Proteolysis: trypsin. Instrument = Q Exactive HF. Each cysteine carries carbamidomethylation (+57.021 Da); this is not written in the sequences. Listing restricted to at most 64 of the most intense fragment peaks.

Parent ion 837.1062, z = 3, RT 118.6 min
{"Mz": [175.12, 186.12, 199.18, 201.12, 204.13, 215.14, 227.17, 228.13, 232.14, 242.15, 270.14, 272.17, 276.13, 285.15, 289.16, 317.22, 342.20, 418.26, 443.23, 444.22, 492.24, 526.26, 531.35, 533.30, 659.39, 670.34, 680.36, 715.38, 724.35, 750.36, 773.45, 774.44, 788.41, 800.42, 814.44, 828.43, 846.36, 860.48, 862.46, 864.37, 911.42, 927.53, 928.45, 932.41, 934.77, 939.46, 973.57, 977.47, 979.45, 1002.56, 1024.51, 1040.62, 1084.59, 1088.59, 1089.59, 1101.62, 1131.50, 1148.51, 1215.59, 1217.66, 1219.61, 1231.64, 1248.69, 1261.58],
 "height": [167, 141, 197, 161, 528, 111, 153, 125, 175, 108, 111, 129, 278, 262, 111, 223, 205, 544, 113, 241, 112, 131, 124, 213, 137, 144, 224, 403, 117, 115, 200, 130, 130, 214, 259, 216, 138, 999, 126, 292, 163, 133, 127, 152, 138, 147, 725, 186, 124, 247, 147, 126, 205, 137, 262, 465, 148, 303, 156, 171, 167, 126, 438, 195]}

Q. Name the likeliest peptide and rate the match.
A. GIYGEGSEALGNIFQISNQITLGK, probability 99%

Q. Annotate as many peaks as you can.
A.
| m/z | ion |
|---|---|
| 186.12 | y2-H2O |
| 201.12 | y4-NH3²⁺ |
| 204.13 | y2 |
| 215.14 | int(IT) |
| 228.13 | int(NI) |
| 242.15 | int(QI) |
| 276.13 | int(FQ) |
| 285.15 | int(LGN) |
| 317.22 | y3 |
| 418.26 | y4 |
| 443.23 | int(QISN) |
| 531.35 | y5 |
| 773.45 | y7 |
| 846.36 | b9-H2O |
| 860.48 | y8 |
| 864.37 | b9 |
| 973.57 | y9 |
| 977.47 | b10 |
| 1084.59 | y10-NH3 |
| 1101.62 | y10 |
| 1131.50 | b12-NH3 |
| 1148.51 | b12 |
| 1248.69 | y11 |
| 1261.58 | b13 |

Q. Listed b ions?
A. b9, b10, b12 and b13.

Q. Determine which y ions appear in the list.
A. y2, y3, y4, y5, y7, y8, y9, y10 and y11.